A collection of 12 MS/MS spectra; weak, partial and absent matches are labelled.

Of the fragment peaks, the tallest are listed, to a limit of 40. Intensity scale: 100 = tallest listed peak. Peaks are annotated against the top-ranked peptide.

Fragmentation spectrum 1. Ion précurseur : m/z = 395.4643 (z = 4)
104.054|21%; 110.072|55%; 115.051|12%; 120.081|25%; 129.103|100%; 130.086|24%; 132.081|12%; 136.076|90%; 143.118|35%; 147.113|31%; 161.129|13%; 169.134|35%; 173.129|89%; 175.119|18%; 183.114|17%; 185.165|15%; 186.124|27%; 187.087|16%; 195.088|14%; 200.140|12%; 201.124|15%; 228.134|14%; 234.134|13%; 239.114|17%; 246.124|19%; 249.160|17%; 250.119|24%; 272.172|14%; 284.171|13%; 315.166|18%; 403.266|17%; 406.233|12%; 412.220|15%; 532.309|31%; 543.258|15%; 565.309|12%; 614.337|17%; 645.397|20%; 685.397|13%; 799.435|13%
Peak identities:
  147.113 y1 +K
  403.266 y4 +AGK
  532.309 y5 +E
  645.397 y6 +I
  200.140 b2 +AK
  315.166 b3 +D
  412.220 b4 +P
  543.258 b5 +M
  129.103 y1-18
  130.086 y1-17
  183.114 b2-17
  104.054 immonium M
  136.076 immonium Y
First choice: AKDPMLNYIEAGKK as its M+1 isotope
Certainty: high
Competing matches: n/a
Mods: none; Monoisotopic mass: 1576.8283 Da; Intensity explained: 41%; Protein match: Mitochondrial hypoxia responsive domain-containing protein (NCU02623, Q7SFZ7); Order not fixed by the main ion series: A1-K2, L6-Y8, A11-K13

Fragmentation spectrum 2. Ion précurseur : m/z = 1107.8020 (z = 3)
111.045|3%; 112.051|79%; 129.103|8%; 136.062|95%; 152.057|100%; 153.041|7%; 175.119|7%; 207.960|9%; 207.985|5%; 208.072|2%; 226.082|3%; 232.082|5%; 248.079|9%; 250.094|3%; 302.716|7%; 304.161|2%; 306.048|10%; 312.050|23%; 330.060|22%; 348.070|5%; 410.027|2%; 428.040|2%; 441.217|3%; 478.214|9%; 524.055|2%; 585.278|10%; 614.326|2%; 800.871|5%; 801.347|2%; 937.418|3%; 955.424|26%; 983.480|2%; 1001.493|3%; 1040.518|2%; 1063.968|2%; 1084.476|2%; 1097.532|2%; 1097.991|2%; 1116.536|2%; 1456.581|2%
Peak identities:
  175.119 y1 +R
  304.161 y2 +E
  441.217 y3 +H
  585.278 y5 +GS
  801.347 y7 +SE
  955.424 y9 +PG
  478.214 y9^2+
  1084.476 y10 +E
  614.326 b8
  937.418 y9-18
  983.480 b13-98
  1040.518 b14-98
  1097.532 b15-98
First choice: KAGGGGSVS[Phospho]GSGVGGPGSAAGGGDGGGSNEPGSEGSHER as its M+1 isotope
Certainty: very low
Competing matches: KAGGGGSVSGS[Phospho]GVGGPGSAAGGGDGGGSNEPGSEGSHER as its M+1 isotope [very low]; KAGGGGSVSGSGVGGPGS[Phospho]AAGGGDGGGSNEPGSEGSHER as its M+1 isotope [very low]; KAGGGGSVSGSGVGGPGSAAGGGDGGGS[Phospho]NEPGSEGSHER as its M+1 isotope [very low]
The fragments leave the site open.
Protein match: DNA polymerase epsilon subunit D (NCU03073, Q7SDT7)

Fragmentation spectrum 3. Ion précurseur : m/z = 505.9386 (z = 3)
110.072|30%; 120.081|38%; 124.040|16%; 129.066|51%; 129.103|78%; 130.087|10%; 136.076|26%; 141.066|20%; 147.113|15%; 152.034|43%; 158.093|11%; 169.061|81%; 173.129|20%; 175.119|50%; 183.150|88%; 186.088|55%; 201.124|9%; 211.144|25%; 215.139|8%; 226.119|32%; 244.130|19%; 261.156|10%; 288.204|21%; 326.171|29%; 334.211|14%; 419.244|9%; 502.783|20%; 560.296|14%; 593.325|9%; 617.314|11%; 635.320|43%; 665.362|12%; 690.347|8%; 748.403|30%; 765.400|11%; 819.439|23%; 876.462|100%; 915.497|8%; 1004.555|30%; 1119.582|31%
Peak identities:
  175.119 y1 +R
  288.204 y2 +L
  419.244 y3 +M
  635.320 y5 +ES
  748.403 y6 +L
  819.439 y7 +A
  876.462 y8 +G
  1004.555 y9 +K
  502.783 y9^2+
  1119.582 y10 +D
  560.296 y10^2+
  665.362 y12^2+ +PL
  186.088 b2 +GQ
  617.314 y5-18
  169.061 b2-17
  158.093 a2
  129.066 int. GA
  183.150 int. PL-28
  211.144 int. PL
  226.119 int. QP
  244.130 int. DK
  326.171 int. PLD
First choice: GQPLDKGALESMLR as its M+1 isotope
Certainty: high
Competing matches: n/a
Mods: none; Monoisotopic mass: 1513.7923 Da; Intensity explained: 68%; Protein match: glycine--tRNA ligase (NCU00405, Q7RYQ5); Order not fixed by the main ion series: G1-Q2, P3-L4, E10-S11

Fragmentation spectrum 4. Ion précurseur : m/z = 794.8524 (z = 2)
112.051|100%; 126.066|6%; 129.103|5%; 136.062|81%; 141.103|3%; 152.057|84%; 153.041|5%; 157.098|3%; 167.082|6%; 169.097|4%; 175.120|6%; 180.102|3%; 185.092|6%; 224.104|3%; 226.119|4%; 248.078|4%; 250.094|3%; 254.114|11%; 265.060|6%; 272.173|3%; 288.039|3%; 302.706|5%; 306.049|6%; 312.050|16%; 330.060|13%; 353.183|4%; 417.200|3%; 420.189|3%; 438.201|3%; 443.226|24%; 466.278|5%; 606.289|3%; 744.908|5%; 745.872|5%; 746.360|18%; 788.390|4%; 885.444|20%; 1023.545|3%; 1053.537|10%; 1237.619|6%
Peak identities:
  175.120 y1 +R
  272.173 y2 +P
  788.390 y8
  885.444 y9 +P
  443.226 y9^2+
  1053.537 y11 +PA
  1237.619 y13 +PS
  265.060 b2 +S[Phospho]P
  167.082 b2-98
  254.114 b3-98
  438.201 b5-98
  606.289 b7-98
  745.872 precursor-98^2+
  353.183 int. PSPA
First choice: S[Phospho]PSPSPAPPSGSSTPR
Certainty: medium
Competing matches: SPS[Phospho]PSPAPPSGSSTPR [very low]
The fragments leave the site open.
Protein match: DnaJ domain-containing protein (NCU06052, Q7S4Z8)

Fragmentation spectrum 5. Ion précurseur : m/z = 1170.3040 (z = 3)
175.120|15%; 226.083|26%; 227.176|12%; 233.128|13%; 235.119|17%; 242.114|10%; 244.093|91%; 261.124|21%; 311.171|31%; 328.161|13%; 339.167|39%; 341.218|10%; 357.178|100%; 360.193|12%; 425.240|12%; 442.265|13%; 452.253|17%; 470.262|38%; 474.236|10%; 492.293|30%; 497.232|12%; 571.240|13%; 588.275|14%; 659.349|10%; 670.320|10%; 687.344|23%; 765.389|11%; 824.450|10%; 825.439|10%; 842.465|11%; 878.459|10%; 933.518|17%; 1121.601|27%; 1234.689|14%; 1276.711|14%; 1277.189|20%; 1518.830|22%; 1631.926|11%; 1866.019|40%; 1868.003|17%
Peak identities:
  175.120 y1 +R
  492.293 y4 +VFA
  765.389 y7 +SAD
  1121.601 y11
  1234.689 y12 +I
  1518.830 y15 +GNI
  1631.926 y16 +L
  1866.019 y18 +PH
  933.518 y18^2+
  1277.189 y24^2+
  244.093 b2 +EN
  357.178 b3 +I
  470.262 b4 +L
  842.465 b8
  226.083 b2-18
  339.167 b3-18
  452.253 b4-18
  824.450 b8-18
  825.439 b8-17
  442.265 a4
  227.176 int. IL
  233.128 int. PY-28
  235.119 int. PH
  261.124 int. PY
  311.171 int. NVP
  341.218 int. NIL
  360.193 int. PYV
First choice: ENILITSALPYVN[Deamidated]NVPHLGNIIGSVLSADVFAR as its M+1 isotope
Certainty: low
Competing matches: ENILITSALPYVNN[Deamidated]VPHLGNIIGSVLSADVFAR as its M+1 isotope [very low]; ENILITSALPYVNNVPHLGNIIGSVLSADVFAR as its M+2 isotope [very low]
Either deamidation, or the instrument picked a heavier isotope.
Protein match: methionine--tRNA ligase (NCU07451, Q7SF04)

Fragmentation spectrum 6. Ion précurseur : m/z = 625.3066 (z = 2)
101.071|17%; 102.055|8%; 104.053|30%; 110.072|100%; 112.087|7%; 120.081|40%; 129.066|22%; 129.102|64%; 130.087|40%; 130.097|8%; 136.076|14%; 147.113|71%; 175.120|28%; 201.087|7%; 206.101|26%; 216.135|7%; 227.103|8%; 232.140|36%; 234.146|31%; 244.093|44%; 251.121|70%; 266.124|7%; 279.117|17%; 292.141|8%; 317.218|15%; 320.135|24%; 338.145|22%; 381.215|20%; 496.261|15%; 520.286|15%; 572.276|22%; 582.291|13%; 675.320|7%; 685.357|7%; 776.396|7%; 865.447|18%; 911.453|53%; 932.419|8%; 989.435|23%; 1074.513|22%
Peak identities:
  175.120 y1 +R
  232.140 y2 +G
  572.276 y5 +PQD
  685.357 y6 +L
  911.453 y8 +PE
  201.087 b2 +EA
  338.145 b3 +H
  320.135 b3-18
  102.055 a1
  101.071 immonium Q
  110.072 immonium H
  112.087 immonium R-17
First choice: EAHPELPQDGR as its M+1 isotope
Certainty: high
Competing matches: n/a
Mods: none; Monoisotopic mass: 1247.5895 Da; Intensity explained: 33%; Protein match: Uridine nucleosidase Urh1 (NCU02055, Q7SDE3); Order not fixed by the main ion series: E1-A2, P4-E5, P7-D9

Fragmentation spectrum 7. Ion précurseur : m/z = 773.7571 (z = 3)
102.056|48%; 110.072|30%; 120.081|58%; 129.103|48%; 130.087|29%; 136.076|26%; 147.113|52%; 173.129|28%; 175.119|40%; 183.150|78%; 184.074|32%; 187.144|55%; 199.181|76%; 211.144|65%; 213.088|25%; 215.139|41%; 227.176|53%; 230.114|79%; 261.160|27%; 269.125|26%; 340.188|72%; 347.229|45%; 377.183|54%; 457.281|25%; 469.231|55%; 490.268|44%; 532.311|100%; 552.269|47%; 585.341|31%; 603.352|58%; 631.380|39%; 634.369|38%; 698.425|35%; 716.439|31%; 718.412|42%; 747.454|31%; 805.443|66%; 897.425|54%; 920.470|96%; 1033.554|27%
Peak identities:
  147.113 y1 +K
  347.229 y3 +TV
  532.311 y5 +GQ
  631.380 y6 +V
  718.412 y7 +S
  805.443 y8 +S
  920.470 y9 +D
  1033.554 y10 +L
  227.176 b2 +LL
  603.352 b5 +TQF
  716.439 b6 +I
  129.103 y1-18
  130.087 y1-17
  457.281 y4-18
  585.341 b5-18
  698.425 b6-18
  199.181 a2
  183.150 int. IP-28
  187.144 int. LT-28
  211.144 int. IP
  215.139 int. LT
  230.114 int. TQ
  261.160 int. FI
  340.188 int. PLE
  377.183 int. TQF
  469.231 int. PLEE
  490.268 int. LTQF
  102.056 immonium E
  120.081 immonium F
First choice: LLTQFIPLEETLDSSVGQTVK as its M+1 isotope
Certainty: high
Competing matches: n/a
Mods: none; Monoisotopic mass: 2317.2417 Da; Intensity explained: 80%; Protein match: Pro-apoptotic serine protease nma111 (nma111, Q7S9D2); Order not fixed by the main ion series: T3-F5, P7-T11, G17-Q18, T19-V20

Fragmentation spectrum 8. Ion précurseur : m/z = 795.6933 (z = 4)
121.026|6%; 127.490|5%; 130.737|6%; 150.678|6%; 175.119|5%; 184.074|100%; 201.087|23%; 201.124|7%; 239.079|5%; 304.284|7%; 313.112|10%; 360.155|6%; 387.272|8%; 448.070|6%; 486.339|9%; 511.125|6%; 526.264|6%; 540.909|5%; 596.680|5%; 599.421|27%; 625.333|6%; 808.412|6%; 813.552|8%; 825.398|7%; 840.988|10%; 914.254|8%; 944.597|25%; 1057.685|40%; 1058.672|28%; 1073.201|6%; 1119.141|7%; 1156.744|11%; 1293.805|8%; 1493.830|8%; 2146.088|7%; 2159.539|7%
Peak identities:
  175.119 y1 +R
  387.272 y3 +LV
  486.339 y4 +V
  599.421 y5 +L
  813.552 y7 +TI
  944.597 y8 +M
  1057.685 y9 +L
  1156.744 y10 +V
  1293.805 y11 +H
  1119.141 y21^2+
  313.112 b4-17
  526.264 b6-18
  625.333 b7-18
  825.398 b9-18
  1493.830 b30-18^2+
  201.087 int. AE
  201.124 int. TV
First choice: TNGGITVAEVTGSNVVSVAEHVLMTILVLVR as its M+1 isotope
Certainty: fairly high
Competing matches: n/a
Mods: none; Monoisotopic mass: 3177.7431 Da; Intensity explained: 48%; Protein match: Formate dehydrogenase (fdh, Q07103); Order not fixed by the main ion series: T1-V10, T11-E20, T25-I26, L29-V30

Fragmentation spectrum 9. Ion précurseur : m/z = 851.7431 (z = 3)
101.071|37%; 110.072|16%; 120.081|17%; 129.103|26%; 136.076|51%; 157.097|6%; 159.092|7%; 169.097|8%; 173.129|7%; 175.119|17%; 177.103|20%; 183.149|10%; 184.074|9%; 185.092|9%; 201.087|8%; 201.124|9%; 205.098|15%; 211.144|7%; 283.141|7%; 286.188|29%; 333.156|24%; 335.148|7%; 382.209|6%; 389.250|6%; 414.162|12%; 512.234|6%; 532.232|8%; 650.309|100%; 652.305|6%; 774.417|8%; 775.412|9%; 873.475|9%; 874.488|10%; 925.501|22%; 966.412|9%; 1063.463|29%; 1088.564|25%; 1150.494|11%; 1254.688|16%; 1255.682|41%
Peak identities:
  175.119 y1 +R
  335.148 y2 +C[Carbamidomethyl]
  650.309 y5 +PAF
  966.412 y8 +SND
  1063.463 y9 +P
  532.232 y9^2+
  1150.494 y10 +S
  925.501 b9
  1088.564 b10 +Y
  157.097 int. SP-28
  169.097 int. PA
  185.092 int. SP
  201.087 int. AE
  414.162 int. PSND
  512.234 int. PAVED
  120.081 immonium F
  136.076 immonium Y
First choice: KPAVEDITAYLAESPSNDPAFC[Carbamidomethyl]R as its M+2 isotope
Certainty: fairly high
Competing matches: n/a
Mods: carbamidomethylation on C22; Monoisotopic mass: 2550.2061 Da; Intensity explained: 51%; Protein match: Long-chain-alcohol oxidase (NCU08977, Q7S2Z2); Order not fixed by the main ion series: K1-A9, L11-E13, S16-D18, P19-F21

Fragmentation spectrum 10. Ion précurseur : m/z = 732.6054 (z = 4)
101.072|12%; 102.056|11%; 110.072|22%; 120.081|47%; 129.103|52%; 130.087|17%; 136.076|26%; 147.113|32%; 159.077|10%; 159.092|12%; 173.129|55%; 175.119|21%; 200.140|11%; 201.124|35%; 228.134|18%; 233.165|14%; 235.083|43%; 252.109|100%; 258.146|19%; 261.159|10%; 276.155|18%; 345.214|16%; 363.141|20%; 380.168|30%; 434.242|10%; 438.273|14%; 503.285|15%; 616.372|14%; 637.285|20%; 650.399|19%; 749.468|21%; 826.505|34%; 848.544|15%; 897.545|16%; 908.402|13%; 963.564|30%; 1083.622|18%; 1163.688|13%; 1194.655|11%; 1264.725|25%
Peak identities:
  147.113 y1 +K
  345.214 y3 +PT
  908.402 b8
  129.103 y1-18
  130.087 y1-17
  101.072 immonium Q
  102.056 immonium E
  120.081 immonium F
First choice: KSETEEFGLGQEEDLFMKEEPKPTK as its M+1 isotope
Certainty: low
Competing matches: n/a

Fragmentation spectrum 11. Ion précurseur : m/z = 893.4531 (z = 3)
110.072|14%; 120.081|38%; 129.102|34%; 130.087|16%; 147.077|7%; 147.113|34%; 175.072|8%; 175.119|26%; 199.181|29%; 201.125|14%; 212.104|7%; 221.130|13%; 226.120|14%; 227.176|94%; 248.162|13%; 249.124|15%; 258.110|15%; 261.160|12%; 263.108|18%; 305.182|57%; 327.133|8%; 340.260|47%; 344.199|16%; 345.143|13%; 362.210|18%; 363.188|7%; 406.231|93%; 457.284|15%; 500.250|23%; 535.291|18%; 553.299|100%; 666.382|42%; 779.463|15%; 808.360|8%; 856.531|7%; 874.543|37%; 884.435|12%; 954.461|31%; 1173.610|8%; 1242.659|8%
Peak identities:
  147.113 y1 +K
  363.188 y3 +TD
  500.250 y4 +H
  954.461 y8
  175.072 b2 +SS
  129.102 y1-18
  130.087 y1-17
  258.110 b3-18
  345.143 b4-18
  147.077 a2
  110.072 immonium H
  120.081 immonium F
First choice: SSTSLSARPWVLSTTFPNKDHTDK as its M+3 isotope
Certainty: low
Competing matches: n/a

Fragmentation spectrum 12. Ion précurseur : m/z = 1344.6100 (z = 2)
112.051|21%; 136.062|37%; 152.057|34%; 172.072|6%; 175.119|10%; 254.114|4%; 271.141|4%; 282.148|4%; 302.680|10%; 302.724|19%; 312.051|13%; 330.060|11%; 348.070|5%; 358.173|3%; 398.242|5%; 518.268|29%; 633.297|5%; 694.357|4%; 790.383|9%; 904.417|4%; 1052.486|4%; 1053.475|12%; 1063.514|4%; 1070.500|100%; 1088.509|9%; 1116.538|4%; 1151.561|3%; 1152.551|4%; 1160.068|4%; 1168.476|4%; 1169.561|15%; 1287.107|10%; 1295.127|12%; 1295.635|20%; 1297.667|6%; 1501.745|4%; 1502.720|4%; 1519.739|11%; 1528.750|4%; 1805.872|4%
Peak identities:
  175.119 y1 +R
  518.268 y5
  790.383 y8 +GTN
  904.417 y9 +N
  1168.476 y11 +PS[Phospho]
  172.072 b2 +NG
  271.141 b3 +V
  358.173 b4 +S
  1519.739 b15
  1070.500 y11-98
  1169.561 y12-98
  1297.667 y13-98
  1116.538 y22-98^2+
  254.114 b3-17
  1501.745 b15-18
  1502.720 b15-17
  1295.127 precursor-98^2+
  1295.635 precursor-98^2+ isotope
First choice: NGVSPTTGANYTEKVPS[Phospho]NGTNGAQSR as its M+1 isotope
Certainty: fairly high
Competing matches: n/a
Mods: phosphorylation on S17; Monoisotopic mass: 2686.1984 Da; Intensity explained: 52%; Protein match: DUF221 domain-containing protein (NCU06986, V5INW6); Order not fixed by the main ion series: N1-G2, P5-V15, P16-S17, G19-N21, G22-S25

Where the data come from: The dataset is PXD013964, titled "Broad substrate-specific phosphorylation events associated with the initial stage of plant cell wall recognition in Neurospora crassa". The sample is from Neurospora crassa. Digestion was done with trypsin. Note that the instrument was Q Exactive.